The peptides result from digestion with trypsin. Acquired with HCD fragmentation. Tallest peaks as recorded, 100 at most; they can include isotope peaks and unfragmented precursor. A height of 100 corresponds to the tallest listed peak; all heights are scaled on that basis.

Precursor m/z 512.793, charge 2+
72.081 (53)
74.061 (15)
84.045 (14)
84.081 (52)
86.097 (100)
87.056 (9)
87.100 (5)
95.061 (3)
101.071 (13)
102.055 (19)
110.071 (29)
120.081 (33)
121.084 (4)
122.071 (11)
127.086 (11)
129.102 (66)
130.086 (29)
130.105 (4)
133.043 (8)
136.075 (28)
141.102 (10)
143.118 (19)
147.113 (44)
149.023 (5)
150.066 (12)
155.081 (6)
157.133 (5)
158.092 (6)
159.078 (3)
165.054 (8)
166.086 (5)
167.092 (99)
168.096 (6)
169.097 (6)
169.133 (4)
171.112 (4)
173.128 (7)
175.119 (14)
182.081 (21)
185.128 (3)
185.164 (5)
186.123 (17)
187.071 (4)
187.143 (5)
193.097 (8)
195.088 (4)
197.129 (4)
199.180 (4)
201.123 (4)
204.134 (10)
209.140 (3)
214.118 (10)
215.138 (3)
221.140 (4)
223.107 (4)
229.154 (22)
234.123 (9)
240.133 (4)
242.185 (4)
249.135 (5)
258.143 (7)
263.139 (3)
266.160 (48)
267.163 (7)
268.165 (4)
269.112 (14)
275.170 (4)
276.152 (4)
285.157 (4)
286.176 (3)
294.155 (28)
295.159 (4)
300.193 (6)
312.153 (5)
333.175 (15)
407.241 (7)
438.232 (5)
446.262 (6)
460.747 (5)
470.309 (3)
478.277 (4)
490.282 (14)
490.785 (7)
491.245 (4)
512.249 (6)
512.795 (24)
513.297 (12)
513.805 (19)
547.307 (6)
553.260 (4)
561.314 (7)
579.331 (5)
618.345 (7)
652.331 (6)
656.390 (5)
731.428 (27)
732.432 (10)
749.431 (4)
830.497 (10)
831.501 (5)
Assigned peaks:
mz,ion
147.113,y1
276.152,y2
333.175,y3
446.262,y4
547.307,y5
618.345,y6
731.428,y7
830.497,y8
195.088,b1
294.155,b2
407.241,b3
478.277,b4
579.331,b5
749.431,b7
129.102,y1-H2O
130.086,y1-NH3
258.143,y2-H2O
561.314,b5-H2O
167.092,a1
266.160,a2
512.795,p(2+)
143.118,int. LG-CO
157.133,int. LA-CO
159.078,int. GE-CO
171.112,int. LG
185.128,int. LA
187.071,int. GE
187.143,int. TL-CO
197.129,int. TL-H2O
215.138,int. TL
268.165,int. LAT-H2O
286.176,int. LAT
72.081,Imm-V
74.061,Imm-T
84.045,Imm-E-H2O
84.081,Imm-K-NH3
86.097,Imm-L/I
102.055,Imm-E
110.071,Imm-H
87.100,Imm-L/I+i
130.105,y1-H2O+i
168.096,a1+i
267.163,a2+i
295.159,b2+i
513.297,p(2+)+i
732.432,y7+i
831.501,y8+i
Plausible peptides: {"[+57.0215]-HVLATLGEK": 0.80, "H[+57.0215]VLATLGEK": 0.10}
Precursor neutral mass: 1023.571 Da